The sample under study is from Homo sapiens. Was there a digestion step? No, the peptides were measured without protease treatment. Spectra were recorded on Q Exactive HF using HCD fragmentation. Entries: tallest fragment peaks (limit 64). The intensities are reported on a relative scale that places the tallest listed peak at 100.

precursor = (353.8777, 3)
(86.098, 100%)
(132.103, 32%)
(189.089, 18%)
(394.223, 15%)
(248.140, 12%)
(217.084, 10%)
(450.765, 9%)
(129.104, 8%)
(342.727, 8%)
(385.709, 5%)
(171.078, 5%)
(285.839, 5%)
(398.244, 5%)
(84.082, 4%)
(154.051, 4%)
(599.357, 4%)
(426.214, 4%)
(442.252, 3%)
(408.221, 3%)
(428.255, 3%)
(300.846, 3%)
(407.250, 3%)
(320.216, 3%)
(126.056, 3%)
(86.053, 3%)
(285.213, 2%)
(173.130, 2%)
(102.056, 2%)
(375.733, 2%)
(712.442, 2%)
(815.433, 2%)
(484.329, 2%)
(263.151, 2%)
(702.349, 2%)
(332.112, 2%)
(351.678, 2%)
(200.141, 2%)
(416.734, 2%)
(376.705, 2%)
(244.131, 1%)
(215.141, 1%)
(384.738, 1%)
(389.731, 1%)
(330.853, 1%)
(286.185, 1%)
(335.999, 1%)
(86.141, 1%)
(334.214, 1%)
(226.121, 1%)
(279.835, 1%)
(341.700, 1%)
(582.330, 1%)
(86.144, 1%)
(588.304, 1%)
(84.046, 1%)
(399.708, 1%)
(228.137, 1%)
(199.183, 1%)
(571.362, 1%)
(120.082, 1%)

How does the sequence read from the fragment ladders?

Since the precursor at m/z 353.8777 has charge 3+, its neutral mass is 1058.611 Da.

b series | from N-terminus | start H+ (1.007):
b2 217.084: +216.077 = a mass that would fit C + L/I, or D + T, or E + S
b3 332.112: +115.028 = D
b5 588.304: +256.192 = a gap consistent with K + K
b6 702.349: +114.045 = N
b7 815.433: +113.084 = L/I
Delta (MH+ - H2O - last b): 226.17 = a gap consistent with L/I + L/I

These singly charged ions give only part of the sequence: {216.077}D{256.192}NL{226.17}. Leu and Ile weigh the same, so both are written L.

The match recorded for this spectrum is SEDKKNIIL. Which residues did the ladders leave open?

Gap 216.077 -> SE (216.075)
Gap 256.192 -> KK (256.190)
Gap 226.17 -> IL (226.168)
Its calculated mass is 1058.597 Da, and the precursor gives 1058.611.

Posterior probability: 99%
Peak annotations:
84.046	imm(E-H2O)
84.082	imm(K-NH3)
86.098	imm(L/I)
102.056	imm(E)
132.103	y1
189.089	a2
200.141	int. NI-CO
217.084	b2
228.137	int. NI
244.131	int. DK
332.112	b3
351.678	b6++
399.708	b7-NH3++
408.221	b7++
484.329	int. KKNI
588.304	b5
702.349	b6
815.433	b7